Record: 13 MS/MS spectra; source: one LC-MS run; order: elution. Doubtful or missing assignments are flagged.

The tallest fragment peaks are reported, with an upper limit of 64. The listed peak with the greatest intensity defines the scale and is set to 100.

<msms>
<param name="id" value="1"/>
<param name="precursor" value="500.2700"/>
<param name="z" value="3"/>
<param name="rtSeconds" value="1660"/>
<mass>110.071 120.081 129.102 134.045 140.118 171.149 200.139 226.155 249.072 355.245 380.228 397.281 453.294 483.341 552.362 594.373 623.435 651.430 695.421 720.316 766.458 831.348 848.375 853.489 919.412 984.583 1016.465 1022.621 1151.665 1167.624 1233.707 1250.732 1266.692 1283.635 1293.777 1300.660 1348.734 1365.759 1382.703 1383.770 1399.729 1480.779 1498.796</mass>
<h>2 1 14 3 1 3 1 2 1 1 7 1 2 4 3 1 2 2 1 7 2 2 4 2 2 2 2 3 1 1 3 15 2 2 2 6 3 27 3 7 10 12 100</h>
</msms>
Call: VVRKPAQSRLDDD
P(correct): 0.99
Lower-ranked matches: none close
Elemental formula: C62H107N21O22
Taxon: Homo sapiens
Order taken from the database: S8-R9, L10-D11
Peak annotations: 134.045 y_1 | 171.149 a_2 | 249.072 y_2 | 355.245 b_3 | 453.294 int RKPA | 483.341 b_4 | 623.435 a_6 | 651.430 b_6 | 720.316 y_6 | 831.348 y_7-NH3 | 848.375 y_7 | 919.412 y_8 | 1016.465 y_9 | 1022.621 b_9 | 1233.707 b_11-NH3 | 1250.732 b_11 | 1283.635 y_11-NH3 | 1300.660 y_11 | 1348.734 b_12-NH3 | 1365.759 b_12 | 1382.703 y_12-NH3 | 1399.729 y_12 | 1498.796 p

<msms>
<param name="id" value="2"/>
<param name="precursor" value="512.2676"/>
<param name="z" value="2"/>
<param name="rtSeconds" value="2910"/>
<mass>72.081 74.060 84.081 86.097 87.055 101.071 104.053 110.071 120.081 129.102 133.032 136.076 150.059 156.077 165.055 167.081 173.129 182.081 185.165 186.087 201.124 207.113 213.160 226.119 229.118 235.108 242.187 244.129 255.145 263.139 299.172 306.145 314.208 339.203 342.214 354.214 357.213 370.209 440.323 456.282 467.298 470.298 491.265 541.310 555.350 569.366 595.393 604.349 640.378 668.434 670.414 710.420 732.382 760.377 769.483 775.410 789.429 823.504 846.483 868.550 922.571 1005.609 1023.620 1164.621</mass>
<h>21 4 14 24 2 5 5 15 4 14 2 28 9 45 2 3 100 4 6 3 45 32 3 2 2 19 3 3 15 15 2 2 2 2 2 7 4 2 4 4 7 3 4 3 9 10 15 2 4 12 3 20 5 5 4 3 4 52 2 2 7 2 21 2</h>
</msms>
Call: YAANLKNVM
P(correct): 0.99
Lower-ranked matches: none close
Elemental formula: C45H74N12O13S
Taxon: Homo sapiens
Order taken from the database: Y1-A2, K6-N7
Peak annotations: 72.081 V immonium | 84.081 K-NH3 immonium | 86.097 L/I immonium | 87.055 N immonium | 104.053 M immonium | 136.076 Y immonium | 150.059 y_1 | 207.113 a_2 | 235.108 b_2 | 299.172 int ANL | 306.145 b_3 | 342.214 int KNV | 370.209 int AANL | 491.265 y_4 | 604.349 y_5 | 775.410 b_7 | 789.429 y_7
Further peaks fit a co-eluting peptide: TVIDKLVVH, 2+, precursor 512.31. Ions: 156.077 y_1 | 201.124 b_2 | 255.145 y_2 | 314.208 b_3 | 354.214 y_3 | 467.298 y_4 | 595.393 y_5 | 670.414 b_6 | 710.420 y_6 | 769.483 b_7 | 823.504 y_7 | 868.550 b_8 | 922.571 y_8

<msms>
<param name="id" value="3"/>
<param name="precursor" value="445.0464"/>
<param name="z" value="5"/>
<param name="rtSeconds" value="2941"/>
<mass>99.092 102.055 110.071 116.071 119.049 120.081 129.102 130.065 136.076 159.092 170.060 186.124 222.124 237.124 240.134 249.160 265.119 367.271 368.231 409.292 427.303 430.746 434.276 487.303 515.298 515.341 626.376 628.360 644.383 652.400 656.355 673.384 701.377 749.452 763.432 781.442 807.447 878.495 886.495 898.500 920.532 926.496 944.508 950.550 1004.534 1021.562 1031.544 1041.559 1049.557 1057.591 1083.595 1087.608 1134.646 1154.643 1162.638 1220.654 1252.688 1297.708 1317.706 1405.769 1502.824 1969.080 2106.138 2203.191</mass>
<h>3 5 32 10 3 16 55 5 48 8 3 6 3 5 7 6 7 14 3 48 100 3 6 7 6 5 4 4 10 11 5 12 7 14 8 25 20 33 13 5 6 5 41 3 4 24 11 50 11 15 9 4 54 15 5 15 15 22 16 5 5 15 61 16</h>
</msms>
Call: EKKFWGKYLYEIARRHP
P(correct): 0.99
Lower-ranked matches: none close
Elemental formula: C106H157N29O24
Taxon: Bos taurus
Order taken from the database: E1-W5, G6-K7, I12-R15
Peak annotations: 102.055 a_1 | 110.071 H immonium | 116.071 y_1 | 120.081 F immonium | 136.076 Y immonium | 159.092 W immonium | 240.134 b_2-H2O | 368.231 b_3-H2O | 430.746 y_7-H2O^2+ | 515.298 b_4-H2O | 701.377 b_5-H2O | 749.452 y_6 | 878.495 y_7 | 886.495 b_7-H2O | 1041.559 y_8 | 1049.557 b_8-H2O | 1154.643 y_9 | 1162.638 b_9-H2O | 1317.706 y_10 | 1502.824 y_12 | 1969.080 b_15 | 2106.138 b_16

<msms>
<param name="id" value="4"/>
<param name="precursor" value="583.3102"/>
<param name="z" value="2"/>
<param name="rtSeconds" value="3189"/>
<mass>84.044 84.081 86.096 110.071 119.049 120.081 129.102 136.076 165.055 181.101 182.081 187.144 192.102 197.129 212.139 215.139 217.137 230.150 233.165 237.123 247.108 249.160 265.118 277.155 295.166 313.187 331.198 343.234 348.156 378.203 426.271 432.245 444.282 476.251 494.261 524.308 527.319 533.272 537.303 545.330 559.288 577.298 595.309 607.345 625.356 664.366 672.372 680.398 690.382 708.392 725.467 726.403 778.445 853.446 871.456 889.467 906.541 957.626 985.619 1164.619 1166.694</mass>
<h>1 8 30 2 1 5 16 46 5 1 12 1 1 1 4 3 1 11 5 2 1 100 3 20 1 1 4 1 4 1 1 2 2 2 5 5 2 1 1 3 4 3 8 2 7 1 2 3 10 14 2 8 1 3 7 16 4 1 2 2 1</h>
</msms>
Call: YIYTTKTLY
P(correct): 0.99
Lower-ranked matches: none close
Elemental formula: C57H84N10O16
Taxon: Homo sapiens
Order taken from the database: Y1-I2, K6-T7
Peak annotations: 84.081 K-NH3 immonium | 86.096 L/I immonium | 136.076 Y immonium | 182.081 y_1 | 187.144 int TL-CO | 197.129 int TL-H2O | 212.139 int TK-H2O | 215.139 int TL | 230.150 int TK | 237.123 int YT-CO | 247.108 int YT-H2O | 249.160 a_2 | 265.118 int YT | 277.155 b_2 | 295.166 y_2 | 313.187 int TTK-H2O | 331.198 int TTK | 343.234 int KTL | 378.203 y_3-H2O | 432.245 int TTKT | 444.282 int TKTL | 494.261 int YTTK | 524.308 y_4 | 607.345 y_5-H2O | 625.356 y_5 | 708.392 y_6-H2O | 726.403 y_6 | 853.446 b_7-H2O | 871.456 b_7 | 889.467 y_7

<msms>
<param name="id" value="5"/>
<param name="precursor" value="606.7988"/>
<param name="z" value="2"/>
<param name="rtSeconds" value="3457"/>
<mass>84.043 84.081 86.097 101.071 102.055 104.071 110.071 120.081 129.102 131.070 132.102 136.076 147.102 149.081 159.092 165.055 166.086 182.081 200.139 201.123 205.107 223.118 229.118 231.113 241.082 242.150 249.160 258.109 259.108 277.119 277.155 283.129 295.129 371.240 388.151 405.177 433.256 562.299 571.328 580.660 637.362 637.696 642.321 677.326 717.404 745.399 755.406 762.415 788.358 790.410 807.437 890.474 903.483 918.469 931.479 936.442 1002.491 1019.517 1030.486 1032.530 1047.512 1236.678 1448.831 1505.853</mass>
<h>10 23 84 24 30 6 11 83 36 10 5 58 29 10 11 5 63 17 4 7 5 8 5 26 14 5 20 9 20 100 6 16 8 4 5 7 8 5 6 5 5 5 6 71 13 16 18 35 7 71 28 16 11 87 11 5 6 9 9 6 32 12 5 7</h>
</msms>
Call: YLREDLQEF
P(correct): 0.99
Lower-ranked matches: none close
Elemental formula: C55H81N13O18
Taxon: Homo sapiens
Order taken from the database: Y1-L2
Peak annotations: 84.043 E-H2O immonium | 86.097 L/I immonium | 101.071 Q immonium | 102.055 E immonium | 120.081 F immonium | 136.076 Y immonium | 166.086 y_1 | 201.123 int DL-CO | 229.118 int DL | 242.150 int LQ | 249.160 a_2 | 258.109 int QE | 277.119 y_2-H2O | 277.155 b_2 | 295.129 y_2 | 405.177 y_3-H2O | 433.256 b_3 | 562.299 b_4 | 677.326 b_5 | 762.415 a_6 | 790.410 b_6 | 890.474 a_7 | 918.469 b_7 | 936.442 y_7 | 1019.517 a_8 | 1030.486 b_8-NH3 | 1047.512 b_8

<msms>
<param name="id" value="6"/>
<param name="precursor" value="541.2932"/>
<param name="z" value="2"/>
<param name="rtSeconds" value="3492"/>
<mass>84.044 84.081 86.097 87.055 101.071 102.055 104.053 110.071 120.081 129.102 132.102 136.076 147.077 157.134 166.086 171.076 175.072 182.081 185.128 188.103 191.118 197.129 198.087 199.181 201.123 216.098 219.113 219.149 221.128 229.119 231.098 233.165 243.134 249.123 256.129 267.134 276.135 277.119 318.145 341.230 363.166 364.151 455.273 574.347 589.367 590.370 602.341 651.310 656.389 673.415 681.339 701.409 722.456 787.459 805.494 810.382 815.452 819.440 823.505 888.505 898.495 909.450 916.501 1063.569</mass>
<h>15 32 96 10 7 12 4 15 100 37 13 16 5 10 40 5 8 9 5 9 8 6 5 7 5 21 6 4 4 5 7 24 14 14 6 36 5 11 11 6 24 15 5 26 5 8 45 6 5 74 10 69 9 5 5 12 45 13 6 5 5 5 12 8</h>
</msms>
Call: AIRNFVNTF
P(correct): 0.99
Lower-ranked matches: none close
Elemental formula: C50H76N14O13
Taxon: Homo sapiens
Order taken from the database: A1-I2
Peak annotations: 86.097 L/I immonium | 87.055 N immonium | 120.081 F immonium | 157.134 a_2 | 166.086 y_1 | 185.128 b_2 | 188.103 int NT-CO | 198.087 int NT-H2O | 216.098 int NT | 249.123 y_2-H2O | 267.134 y_2 | 341.230 b_3 | 363.166 y_3-H2O | 364.151 y_3-NH3 | 455.273 b_4 | 574.347 a_5 | 602.341 b_5 | 673.415 a_6 | 701.409 b_6 | 787.459 a_7 | 815.452 b_7 | 888.505 a_8 | 898.495 b_8-H2O | 916.501 b_8

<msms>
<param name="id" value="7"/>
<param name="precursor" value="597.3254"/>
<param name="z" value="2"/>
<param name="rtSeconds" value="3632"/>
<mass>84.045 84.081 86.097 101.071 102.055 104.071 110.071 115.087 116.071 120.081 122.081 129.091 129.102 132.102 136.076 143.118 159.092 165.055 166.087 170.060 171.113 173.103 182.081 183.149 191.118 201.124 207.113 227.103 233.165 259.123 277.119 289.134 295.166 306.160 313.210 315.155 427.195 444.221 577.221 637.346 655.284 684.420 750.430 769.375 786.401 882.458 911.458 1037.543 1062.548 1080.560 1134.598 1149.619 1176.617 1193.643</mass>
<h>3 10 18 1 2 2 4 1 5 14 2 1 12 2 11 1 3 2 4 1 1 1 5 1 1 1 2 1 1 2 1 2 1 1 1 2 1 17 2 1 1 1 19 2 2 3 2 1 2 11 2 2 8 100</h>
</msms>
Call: RTADWRLYL
P(correct): 0.99
Lower-ranked matches: none close
Elemental formula: C55H84N16O14
Taxon: Homo sapiens
Order taken from the database: T2-D4, W5-R6
Peak annotations: 86.097 L/I immonium | 132.102 y_1 | 136.076 Y immonium | 159.092 W immonium | 295.166 y_2 | 427.195 b_4-NH3 | 444.221 b_4 | 750.430 y_5 | 769.375 b_6-NH3 | 786.401 b_6 | 882.458 b_7-NH3 | 1037.543 y_8 | 1062.548 b_8 | 1193.643 p

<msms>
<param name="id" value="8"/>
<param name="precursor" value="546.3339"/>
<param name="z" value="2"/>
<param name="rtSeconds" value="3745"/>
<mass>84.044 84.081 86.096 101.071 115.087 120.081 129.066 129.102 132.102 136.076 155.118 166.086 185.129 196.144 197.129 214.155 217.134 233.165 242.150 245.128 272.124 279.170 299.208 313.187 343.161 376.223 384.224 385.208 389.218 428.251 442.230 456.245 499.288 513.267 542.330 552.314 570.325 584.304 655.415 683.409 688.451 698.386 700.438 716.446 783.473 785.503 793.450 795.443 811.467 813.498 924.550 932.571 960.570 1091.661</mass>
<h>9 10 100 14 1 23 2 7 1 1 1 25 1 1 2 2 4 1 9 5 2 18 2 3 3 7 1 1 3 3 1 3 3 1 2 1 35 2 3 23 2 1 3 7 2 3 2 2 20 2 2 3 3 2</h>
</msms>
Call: KAKQFLPFL
P(correct): 0.90
Lower-ranked matches: none close
Elemental formula: C55H86N12O11
Taxon: Homo sapiens
Order taken from the database: K1-L6
Peak annotations: 84.044 Q-NH3 immonium | 84.081 K-NH3 immonium | 86.096 L/I immonium | 101.071 Q immonium | 120.081 F immonium | 132.102 y_1 | 217.134 int PF-CO | 245.128 int PF | 279.170 y_2 | 376.223 y_3 | 389.218 int QFL | 688.451 a_6 | 716.446 b_6 | 785.503 a_7 | 813.498 b_7 | 932.571 a_8 | 960.570 b_8 | 1091.661 p

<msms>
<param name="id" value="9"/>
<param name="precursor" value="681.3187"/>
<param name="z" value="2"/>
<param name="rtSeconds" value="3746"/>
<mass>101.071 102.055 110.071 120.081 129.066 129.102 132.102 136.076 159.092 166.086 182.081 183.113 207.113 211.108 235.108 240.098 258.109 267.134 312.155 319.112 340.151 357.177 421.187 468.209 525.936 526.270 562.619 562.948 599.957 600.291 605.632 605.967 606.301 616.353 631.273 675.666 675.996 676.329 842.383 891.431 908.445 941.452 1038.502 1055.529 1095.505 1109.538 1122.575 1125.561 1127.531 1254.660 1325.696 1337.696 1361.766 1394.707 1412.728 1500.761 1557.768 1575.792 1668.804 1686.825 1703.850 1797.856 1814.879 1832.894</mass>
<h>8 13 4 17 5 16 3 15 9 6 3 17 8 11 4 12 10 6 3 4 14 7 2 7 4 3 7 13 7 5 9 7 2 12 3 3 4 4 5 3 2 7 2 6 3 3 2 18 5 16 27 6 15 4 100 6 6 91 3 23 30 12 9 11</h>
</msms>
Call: YAWVNRSSMTF
P(correct): 0.90
Lower-ranked matches: none close
Elemental formula: C62H88N16O17S
Taxon: Homo sapiens
Order taken from the database: Y1-A2, N5-M9
Peak annotations: 120.081 F immonium | 136.076 Y immonium | 159.092 W immonium | 166.086 y_1 | 207.113 a_2 | 235.108 b_2 | 267.134 y_2 | 421.187 b_3 | 842.383 y_7 | 941.452 y_8 | 1095.505 b_9 | 1127.531 y_9

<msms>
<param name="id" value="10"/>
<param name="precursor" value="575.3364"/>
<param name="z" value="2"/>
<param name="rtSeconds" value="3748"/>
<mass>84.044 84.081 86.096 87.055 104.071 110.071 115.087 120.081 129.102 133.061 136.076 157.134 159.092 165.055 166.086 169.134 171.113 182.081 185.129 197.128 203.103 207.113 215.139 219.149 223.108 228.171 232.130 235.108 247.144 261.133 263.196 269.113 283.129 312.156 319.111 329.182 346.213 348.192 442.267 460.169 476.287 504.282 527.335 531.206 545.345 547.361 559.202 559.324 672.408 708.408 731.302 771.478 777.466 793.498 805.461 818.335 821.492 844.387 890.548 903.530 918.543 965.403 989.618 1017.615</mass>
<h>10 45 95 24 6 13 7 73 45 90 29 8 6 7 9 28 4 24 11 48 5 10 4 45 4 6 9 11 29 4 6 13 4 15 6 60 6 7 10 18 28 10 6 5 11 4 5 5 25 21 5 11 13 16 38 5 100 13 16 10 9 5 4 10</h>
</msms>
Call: FVVKAYLPVN
P(correct): 0.99
Lower-ranked matches: none close
Elemental formula: C57H88N12O13
Taxon: Homo sapiens
Order taken from the database: F1-V2, K4-A5
Peak annotations: 84.081 K-NH3 immonium | 86.096 L/I immonium | 87.055 N immonium | 120.081 F immonium | 133.061 y_1 | 136.076 Y immonium | 169.134 int PV-CO | 197.128 int PV | 207.113 int AY-CO | 219.149 a_2 | 228.171 int VK | 232.130 y_2 | 235.108 int AY | 247.144 b_2 | 312.156 y_3-NH3 | 329.182 y_3 | 346.213 b_3 | 348.192 int AYL | 442.267 y_4 | 476.287 int KAYL | 527.335 b_5-H2O | 545.345 b_5 | 708.408 b_6 | 793.498 a_7 | 821.492 b_7 | 890.548 a_8 | 903.530 y_8 | 918.543 b_8 | 989.618 a_9 | 1017.615 b_9

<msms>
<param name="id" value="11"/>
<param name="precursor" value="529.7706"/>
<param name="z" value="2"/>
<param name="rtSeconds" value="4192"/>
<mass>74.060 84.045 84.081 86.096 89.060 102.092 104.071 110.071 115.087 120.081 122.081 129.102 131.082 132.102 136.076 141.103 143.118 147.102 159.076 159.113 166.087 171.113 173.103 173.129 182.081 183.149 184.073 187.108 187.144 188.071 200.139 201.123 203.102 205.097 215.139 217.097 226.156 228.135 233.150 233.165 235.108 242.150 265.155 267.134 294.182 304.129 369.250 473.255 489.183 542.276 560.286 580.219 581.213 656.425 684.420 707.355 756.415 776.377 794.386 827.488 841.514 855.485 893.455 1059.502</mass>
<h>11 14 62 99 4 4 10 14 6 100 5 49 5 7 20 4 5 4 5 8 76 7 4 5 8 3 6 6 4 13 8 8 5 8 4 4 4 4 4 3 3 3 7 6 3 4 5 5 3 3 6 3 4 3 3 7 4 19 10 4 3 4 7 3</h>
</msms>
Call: KACGLSFSVF
P(correct): 0.99
Lower-ranked matches: none close
Elemental formula: C49H75N11O13S
Taxon: Homo sapiens
Order taken from the database: K1-A2, C3-L5
Peak annotations: 84.081 K-NH3 immonium | 86.096 L/I immonium | 120.081 F immonium | 143.118 int GL-CO | 159.113 int SV-CO | 166.087 y_1 | 171.113 int GL | 173.129 int LS-CO | 187.108 int SV | 200.139 b_2 | 201.123 int LS | 217.097 int SF-H2O | 235.108 int SF | 265.155 y_2 | 473.255 b_5 | 542.276 b_6-H2O | 560.286 b_6 | 707.355 b_7 | 776.377 b_8-H2O | 794.386 b_8 | 893.455 b_9

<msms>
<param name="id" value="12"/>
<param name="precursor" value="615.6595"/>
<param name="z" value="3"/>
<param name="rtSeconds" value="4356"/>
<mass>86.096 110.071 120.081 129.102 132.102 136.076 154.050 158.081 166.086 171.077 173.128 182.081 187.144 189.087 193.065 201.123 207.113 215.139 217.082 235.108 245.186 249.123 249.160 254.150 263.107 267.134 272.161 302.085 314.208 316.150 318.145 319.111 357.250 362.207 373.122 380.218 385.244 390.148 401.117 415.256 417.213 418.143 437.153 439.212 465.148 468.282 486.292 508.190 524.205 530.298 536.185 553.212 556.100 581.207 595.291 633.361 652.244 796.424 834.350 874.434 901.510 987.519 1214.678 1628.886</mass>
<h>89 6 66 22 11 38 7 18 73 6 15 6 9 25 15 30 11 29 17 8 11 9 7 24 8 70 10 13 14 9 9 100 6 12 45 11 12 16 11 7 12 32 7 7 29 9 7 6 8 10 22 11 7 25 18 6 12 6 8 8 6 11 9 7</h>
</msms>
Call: SESDLVAEIANVVQKKD
P(correct): 0.45
Lower-ranked matches: another sequence or form, 0.55
Peak annotations: 86.096 L/I immonium | 189.087 a_2 | 217.082 b_2 | 901.510 y_8 | 1214.678 y_11 | 1628.886 y_15

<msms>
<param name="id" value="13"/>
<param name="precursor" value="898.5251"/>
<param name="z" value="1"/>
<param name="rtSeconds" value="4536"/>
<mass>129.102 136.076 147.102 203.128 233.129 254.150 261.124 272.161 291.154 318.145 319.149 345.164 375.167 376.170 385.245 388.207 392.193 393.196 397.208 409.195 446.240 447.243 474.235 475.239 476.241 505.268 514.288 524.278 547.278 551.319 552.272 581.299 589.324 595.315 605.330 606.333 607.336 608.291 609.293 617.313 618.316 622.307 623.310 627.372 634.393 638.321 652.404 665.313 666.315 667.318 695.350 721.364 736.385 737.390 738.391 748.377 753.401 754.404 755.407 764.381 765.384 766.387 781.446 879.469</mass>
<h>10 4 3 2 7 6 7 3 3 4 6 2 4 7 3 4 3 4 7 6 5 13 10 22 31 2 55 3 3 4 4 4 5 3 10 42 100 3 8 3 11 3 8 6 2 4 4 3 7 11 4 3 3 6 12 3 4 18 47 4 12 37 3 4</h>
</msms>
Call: TLGLELPGV
P(correct): 0.90
Lower-ranked matches: none close
Elemental formula: C41H71N9O13
Taxon: Homo sapiens
Order taken from the database: T1-G3, P7-G8
Peak annotations: 254.150 y_3-H2O | 272.161 b_3 | 385.245 b_4 | 514.288 b_5 | 627.372 b_6 | 781.446 b_8

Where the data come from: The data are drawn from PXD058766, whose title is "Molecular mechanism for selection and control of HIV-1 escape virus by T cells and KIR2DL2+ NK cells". Organisms in this study: Homo sapiens and Human immunodeficiency virus 1. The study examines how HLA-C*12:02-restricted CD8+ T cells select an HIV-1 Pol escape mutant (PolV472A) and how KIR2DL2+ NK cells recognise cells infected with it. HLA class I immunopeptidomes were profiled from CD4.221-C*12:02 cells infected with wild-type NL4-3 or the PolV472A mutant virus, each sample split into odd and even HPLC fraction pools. Recorded for this sample: strain: CD4.221-C*12:02; material: B lymphoblastoid cells; treatment: HIV-1 NL4-3 PolV472A infection; genotype: virus Pol V472A mutant; time: 3 days post infection; extract: HLA class I peptides (W6/32 immunoprecipitation); fraction: even fraction pool. There was no protease digestion in this experiment. Mass spectrometer: Q Exactive HF.